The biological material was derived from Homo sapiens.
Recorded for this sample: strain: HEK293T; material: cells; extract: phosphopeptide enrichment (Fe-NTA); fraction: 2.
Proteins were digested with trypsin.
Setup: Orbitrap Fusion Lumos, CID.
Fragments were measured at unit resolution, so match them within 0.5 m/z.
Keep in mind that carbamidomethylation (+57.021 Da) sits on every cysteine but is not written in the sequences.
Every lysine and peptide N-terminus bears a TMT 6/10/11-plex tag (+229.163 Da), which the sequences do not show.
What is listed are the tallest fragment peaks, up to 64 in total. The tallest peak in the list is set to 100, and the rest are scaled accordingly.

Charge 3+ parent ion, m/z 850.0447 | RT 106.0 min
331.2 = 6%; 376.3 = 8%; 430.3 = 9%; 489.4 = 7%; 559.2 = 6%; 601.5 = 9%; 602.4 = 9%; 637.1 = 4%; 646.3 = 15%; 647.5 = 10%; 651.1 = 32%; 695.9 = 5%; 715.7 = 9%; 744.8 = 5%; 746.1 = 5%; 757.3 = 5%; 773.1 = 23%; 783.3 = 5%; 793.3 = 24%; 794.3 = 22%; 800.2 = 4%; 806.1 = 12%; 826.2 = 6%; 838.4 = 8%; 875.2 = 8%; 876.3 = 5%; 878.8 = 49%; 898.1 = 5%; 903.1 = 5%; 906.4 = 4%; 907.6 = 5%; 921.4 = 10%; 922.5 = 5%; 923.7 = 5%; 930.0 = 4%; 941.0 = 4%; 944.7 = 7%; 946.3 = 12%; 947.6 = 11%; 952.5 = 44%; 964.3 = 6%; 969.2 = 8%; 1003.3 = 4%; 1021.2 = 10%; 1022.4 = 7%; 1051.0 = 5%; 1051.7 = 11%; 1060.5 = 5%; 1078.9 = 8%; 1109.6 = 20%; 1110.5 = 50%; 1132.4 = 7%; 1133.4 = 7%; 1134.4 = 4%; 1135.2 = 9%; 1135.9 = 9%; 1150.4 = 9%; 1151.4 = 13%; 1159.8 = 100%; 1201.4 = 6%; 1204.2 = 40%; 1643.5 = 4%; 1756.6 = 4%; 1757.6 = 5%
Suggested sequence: EEEEEAGES[Phospho]VEDIFSEVVGR
Certainty: 99%
PTMs: phosphorylation on S9
Calculated mass: 2547.1104 Da
Intensity explained: 42%
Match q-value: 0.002
Source protein: ATP-dependent RNA helicase DDX54 (DDX54, Q8TDD1)
Protein positions: 636-655
Neutral mass: 2547.112 Da
Ion assignments:
mz,ion
1110.5,b18-H3PO4²⁺
878.8,b13²⁺
651.1,b10-H3PO4²⁺
793.3,y7
773.1,y13²⁺ or b12-H3PO4²⁺
1109.6,b17²⁺
646.3,y6
946.3,b6
430.3,y4
1150.4,y10
601.5,b9-H3PO4²⁺
715.7,b11-H3PO4²⁺
875.2,b5
1133.4,y10-NH3
1132.4,b8
559.2,y5
1201.4,b9-H3PO4
876.3,b5 13C
1051.0,b16-H2O²⁺
903.1,b14-H3PO4²⁺
746.1,b4
1003.3,b7
1134.4,y10-NH3 13C
906.4,y8